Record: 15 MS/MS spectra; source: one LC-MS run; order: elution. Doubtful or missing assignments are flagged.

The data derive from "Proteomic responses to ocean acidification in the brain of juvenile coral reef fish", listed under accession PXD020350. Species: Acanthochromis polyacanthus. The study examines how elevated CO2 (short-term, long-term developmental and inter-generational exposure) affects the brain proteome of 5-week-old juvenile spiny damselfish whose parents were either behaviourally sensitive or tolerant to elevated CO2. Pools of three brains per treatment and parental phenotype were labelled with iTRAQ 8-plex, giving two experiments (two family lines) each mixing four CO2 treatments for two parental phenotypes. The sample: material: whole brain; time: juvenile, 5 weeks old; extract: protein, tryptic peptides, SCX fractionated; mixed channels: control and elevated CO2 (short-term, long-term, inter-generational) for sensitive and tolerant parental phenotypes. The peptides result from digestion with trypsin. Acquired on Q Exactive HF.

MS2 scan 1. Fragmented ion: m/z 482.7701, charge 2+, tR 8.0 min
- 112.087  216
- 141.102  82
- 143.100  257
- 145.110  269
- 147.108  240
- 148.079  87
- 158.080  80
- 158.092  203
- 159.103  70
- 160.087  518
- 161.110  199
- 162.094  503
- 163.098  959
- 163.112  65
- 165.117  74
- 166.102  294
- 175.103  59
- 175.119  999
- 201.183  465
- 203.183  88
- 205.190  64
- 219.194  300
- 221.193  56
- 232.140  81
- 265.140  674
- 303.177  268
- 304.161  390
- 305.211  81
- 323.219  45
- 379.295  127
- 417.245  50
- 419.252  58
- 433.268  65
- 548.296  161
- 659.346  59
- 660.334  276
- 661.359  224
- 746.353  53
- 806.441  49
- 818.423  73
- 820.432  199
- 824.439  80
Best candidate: no reliable match

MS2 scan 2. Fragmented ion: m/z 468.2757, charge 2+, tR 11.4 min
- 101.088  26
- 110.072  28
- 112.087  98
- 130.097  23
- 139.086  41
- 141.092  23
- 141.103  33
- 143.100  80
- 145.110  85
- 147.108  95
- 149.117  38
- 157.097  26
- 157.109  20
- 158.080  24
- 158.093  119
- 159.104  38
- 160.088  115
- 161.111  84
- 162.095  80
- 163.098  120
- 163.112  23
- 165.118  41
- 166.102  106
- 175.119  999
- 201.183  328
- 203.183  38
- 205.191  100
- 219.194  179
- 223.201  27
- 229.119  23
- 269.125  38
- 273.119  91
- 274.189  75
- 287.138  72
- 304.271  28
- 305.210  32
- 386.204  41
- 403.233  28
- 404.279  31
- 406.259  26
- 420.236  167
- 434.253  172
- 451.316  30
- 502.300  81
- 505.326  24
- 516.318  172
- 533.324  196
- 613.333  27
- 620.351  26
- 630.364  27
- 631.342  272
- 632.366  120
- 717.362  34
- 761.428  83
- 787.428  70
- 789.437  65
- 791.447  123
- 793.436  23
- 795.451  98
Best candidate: no peptide assigned

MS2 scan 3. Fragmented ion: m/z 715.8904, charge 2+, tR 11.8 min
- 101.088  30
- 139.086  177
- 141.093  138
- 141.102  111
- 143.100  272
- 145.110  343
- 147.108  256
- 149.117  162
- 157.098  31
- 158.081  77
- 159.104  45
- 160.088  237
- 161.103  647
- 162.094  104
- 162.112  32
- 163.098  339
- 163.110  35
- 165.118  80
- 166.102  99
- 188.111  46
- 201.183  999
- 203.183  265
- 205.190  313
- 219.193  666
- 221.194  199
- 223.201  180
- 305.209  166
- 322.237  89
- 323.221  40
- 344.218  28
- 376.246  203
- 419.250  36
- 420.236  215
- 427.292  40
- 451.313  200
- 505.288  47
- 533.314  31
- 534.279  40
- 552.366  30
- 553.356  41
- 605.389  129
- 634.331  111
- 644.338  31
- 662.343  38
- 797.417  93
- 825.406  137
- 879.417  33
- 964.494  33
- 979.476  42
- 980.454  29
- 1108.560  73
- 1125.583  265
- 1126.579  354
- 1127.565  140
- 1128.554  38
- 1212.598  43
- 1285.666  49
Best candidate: (itraq8)-AEEMNTK(itraq8)
Match confidence: low
What each peak is: cleaved tag = 305.209 | b1 = 376.246 | y1 = 451.313 | b2 = 505.288 | y2 = 552.366 | b3 = 634.331 | b5 = 879.417 | b6 = 980.454

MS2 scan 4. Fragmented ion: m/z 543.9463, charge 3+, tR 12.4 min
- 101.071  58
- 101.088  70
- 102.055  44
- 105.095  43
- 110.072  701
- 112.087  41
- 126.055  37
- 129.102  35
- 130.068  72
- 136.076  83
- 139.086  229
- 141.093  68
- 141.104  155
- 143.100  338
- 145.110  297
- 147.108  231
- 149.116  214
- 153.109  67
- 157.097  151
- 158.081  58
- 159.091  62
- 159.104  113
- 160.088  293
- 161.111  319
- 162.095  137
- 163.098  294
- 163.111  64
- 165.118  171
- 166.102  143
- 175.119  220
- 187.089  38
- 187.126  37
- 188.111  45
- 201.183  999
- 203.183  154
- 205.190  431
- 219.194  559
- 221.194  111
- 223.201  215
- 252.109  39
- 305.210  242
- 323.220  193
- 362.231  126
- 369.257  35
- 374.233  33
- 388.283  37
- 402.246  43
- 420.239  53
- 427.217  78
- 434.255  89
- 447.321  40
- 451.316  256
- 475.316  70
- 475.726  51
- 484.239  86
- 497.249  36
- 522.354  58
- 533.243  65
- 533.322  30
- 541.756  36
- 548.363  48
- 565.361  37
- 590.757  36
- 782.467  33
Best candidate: not identified

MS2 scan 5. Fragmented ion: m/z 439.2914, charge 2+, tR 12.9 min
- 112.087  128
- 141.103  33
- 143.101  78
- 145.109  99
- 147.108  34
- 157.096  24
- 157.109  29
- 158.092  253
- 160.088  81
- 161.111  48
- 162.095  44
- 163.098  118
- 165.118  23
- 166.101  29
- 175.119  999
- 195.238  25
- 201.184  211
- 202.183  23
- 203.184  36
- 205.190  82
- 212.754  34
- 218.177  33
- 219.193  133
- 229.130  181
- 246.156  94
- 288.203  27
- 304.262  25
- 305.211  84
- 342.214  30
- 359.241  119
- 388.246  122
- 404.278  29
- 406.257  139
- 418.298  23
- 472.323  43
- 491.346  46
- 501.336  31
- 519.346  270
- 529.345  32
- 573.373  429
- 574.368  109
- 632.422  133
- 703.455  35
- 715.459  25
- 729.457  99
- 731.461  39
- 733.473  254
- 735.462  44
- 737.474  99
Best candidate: unidentified

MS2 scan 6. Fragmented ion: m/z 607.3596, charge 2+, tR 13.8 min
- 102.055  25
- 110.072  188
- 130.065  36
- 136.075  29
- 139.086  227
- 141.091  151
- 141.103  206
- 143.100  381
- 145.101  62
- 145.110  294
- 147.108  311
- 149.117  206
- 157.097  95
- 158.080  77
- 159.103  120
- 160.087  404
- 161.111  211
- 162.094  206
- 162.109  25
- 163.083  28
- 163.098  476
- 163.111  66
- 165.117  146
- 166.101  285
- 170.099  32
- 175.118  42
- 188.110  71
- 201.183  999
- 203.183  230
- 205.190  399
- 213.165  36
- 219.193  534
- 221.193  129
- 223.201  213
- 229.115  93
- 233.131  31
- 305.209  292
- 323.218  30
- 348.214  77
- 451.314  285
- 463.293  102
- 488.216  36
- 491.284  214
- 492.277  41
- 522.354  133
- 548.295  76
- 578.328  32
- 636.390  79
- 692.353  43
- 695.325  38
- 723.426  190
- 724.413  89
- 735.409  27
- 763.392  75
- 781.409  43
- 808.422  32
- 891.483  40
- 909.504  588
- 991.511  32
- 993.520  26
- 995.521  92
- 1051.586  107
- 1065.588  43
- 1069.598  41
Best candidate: none found

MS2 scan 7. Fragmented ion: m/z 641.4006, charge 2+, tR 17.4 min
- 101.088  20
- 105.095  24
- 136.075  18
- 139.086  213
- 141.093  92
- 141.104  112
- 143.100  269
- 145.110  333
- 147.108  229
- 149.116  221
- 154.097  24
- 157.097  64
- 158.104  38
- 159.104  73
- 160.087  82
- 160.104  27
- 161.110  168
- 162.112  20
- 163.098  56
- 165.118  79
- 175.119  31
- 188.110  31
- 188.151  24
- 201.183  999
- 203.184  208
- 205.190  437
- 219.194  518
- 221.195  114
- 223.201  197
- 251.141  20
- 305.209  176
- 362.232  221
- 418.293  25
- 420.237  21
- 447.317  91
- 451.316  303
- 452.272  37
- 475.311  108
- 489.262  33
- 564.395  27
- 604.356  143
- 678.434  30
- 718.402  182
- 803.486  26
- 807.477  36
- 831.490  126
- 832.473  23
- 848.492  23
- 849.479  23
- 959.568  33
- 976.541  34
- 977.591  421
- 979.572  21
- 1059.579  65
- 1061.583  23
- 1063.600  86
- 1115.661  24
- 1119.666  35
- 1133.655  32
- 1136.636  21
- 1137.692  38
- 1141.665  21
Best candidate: (itraq8)-GLGGEIK(itraq8)
Match confidence: very low
What each peak is: cleaved tag = 305.209 | b1 = 362.232 | a2 = 447.317 | y1 = 451.316 | y6-NH3(2+) = 452.272 | b2 = 475.311 | y2 = 564.395 | b5 = 718.402 | a6 = 803.486 | y5 = 807.477 | b6 = 831.490

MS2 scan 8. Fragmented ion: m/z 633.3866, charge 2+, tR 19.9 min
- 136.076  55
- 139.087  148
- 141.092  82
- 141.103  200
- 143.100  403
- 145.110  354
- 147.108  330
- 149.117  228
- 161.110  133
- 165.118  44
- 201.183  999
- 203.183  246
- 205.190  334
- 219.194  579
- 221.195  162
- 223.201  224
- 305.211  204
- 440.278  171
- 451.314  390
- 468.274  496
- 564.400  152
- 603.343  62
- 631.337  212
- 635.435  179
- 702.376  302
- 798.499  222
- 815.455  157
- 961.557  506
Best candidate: (ac)-M(ox)RRTVLK(itraq8)
Match confidence: very low
What each peak is: cleaved tag = 305.211 | y1 = 451.314 | y2 = 564.400 | b5 = 702.376 | b6 = 815.455

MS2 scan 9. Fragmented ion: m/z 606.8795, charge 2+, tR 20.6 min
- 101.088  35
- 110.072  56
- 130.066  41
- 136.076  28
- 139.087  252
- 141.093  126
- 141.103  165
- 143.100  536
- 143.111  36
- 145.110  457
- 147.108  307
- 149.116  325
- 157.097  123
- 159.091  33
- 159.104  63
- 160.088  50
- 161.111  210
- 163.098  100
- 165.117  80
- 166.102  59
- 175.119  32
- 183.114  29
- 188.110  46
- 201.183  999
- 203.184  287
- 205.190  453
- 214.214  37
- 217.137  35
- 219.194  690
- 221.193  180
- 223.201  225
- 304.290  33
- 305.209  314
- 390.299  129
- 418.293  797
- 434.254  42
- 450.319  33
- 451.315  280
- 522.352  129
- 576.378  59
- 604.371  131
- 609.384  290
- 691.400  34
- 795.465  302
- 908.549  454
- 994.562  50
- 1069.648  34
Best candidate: unknown

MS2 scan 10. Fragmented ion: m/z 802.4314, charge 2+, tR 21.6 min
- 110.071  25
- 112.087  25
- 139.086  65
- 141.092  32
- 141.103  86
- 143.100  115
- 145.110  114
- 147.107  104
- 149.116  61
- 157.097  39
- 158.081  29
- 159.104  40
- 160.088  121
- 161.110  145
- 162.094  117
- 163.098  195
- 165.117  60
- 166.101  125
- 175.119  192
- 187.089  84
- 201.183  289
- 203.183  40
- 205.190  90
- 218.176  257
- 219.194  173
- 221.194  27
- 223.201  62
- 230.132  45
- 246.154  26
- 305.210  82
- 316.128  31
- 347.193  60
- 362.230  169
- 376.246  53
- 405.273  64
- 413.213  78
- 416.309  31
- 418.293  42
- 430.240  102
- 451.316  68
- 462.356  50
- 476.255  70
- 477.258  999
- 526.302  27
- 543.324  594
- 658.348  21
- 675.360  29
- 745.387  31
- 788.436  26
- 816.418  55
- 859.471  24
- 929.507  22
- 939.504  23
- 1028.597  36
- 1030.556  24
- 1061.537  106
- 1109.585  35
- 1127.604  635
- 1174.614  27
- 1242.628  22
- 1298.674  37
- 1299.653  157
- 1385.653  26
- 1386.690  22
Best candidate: unknown

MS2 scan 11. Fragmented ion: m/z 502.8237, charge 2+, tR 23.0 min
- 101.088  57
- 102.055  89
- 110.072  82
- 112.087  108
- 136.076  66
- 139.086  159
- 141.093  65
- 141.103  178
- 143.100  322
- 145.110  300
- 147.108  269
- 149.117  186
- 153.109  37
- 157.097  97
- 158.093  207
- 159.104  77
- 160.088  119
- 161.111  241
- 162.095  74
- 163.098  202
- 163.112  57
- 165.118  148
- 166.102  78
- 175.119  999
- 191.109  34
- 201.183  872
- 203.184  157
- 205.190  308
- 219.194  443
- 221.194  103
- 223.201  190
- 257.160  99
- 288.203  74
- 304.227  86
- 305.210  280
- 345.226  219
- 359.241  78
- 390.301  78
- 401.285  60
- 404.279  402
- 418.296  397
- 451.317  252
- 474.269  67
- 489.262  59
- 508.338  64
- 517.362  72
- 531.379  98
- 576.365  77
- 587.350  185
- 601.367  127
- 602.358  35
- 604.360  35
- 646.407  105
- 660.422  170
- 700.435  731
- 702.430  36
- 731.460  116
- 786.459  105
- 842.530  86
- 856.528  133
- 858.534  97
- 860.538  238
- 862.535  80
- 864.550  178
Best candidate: unassigned

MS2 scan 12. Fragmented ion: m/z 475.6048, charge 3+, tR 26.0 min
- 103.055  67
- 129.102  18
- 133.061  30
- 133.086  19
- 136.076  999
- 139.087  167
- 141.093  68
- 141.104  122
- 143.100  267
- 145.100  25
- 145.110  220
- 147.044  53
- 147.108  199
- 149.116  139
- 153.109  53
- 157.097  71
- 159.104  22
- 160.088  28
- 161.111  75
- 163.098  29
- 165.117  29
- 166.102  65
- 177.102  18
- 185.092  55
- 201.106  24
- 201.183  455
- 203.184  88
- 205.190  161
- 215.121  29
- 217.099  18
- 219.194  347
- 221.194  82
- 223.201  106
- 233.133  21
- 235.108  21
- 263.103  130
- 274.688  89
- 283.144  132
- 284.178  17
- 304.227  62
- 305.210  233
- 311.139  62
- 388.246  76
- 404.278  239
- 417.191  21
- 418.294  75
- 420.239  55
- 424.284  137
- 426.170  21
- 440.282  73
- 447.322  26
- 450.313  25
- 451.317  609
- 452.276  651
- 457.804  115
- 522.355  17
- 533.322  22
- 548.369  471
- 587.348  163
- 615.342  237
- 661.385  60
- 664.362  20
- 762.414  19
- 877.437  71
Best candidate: no peptide assigned

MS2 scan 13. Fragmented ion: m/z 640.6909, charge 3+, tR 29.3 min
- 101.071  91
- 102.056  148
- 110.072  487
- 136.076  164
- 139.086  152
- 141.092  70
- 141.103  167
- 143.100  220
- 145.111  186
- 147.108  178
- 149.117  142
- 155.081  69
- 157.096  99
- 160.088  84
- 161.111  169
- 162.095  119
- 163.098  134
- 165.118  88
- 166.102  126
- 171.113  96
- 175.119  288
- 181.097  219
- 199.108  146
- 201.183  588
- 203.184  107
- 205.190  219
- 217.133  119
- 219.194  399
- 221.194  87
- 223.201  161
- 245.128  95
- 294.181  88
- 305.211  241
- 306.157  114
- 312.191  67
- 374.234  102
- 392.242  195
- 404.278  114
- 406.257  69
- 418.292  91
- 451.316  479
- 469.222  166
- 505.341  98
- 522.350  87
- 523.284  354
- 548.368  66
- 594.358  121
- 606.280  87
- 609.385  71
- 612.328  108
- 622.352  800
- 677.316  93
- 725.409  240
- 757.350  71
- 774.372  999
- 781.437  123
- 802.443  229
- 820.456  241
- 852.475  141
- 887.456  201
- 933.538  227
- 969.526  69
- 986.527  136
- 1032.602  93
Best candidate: no confident match
Several fragments fit a peptide of similar m/z: (itraq8)-SMVPTLVIPAHYMR (3+), giving y1 = 175.119 | y2 = 306.157 | y3 = 469.222 | b2 = 523.284 | y4 = 606.280 | b3 = 622.352 | y5 = 677.316 | y6 = 774.372 | b5 = 820.456 | y7 = 887.456 | b6 = 933.538 | y8 = 986.527 | b7 = 1032.602

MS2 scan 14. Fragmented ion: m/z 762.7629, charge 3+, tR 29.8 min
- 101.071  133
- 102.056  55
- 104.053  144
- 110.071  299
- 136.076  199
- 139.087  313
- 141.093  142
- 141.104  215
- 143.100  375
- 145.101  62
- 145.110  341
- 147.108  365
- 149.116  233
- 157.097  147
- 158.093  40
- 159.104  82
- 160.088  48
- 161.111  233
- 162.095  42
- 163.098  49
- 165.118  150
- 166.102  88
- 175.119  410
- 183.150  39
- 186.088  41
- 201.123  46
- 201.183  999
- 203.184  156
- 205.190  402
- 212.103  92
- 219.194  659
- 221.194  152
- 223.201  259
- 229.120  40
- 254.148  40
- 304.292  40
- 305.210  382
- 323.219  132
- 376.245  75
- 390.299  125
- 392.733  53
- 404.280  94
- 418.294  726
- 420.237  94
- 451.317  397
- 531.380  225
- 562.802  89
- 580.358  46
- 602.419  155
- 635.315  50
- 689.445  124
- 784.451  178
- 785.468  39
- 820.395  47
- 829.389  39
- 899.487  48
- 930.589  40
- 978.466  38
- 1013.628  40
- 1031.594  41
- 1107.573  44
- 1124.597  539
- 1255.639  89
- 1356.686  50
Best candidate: no reliable match

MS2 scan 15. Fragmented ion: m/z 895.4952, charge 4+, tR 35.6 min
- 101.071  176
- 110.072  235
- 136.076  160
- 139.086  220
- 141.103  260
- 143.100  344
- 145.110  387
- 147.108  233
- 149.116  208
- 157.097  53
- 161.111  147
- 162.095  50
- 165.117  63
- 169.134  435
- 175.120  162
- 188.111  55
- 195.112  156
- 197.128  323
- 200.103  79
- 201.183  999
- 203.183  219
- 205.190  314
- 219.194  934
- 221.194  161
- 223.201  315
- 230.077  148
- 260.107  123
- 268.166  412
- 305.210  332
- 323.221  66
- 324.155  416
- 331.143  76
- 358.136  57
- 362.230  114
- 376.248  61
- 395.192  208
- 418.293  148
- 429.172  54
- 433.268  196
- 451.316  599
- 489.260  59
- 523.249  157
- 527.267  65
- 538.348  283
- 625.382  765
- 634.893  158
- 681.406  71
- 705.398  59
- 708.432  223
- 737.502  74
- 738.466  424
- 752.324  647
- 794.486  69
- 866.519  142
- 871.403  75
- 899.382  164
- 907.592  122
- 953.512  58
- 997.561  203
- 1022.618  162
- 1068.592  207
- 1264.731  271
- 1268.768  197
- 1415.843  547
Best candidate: no confident match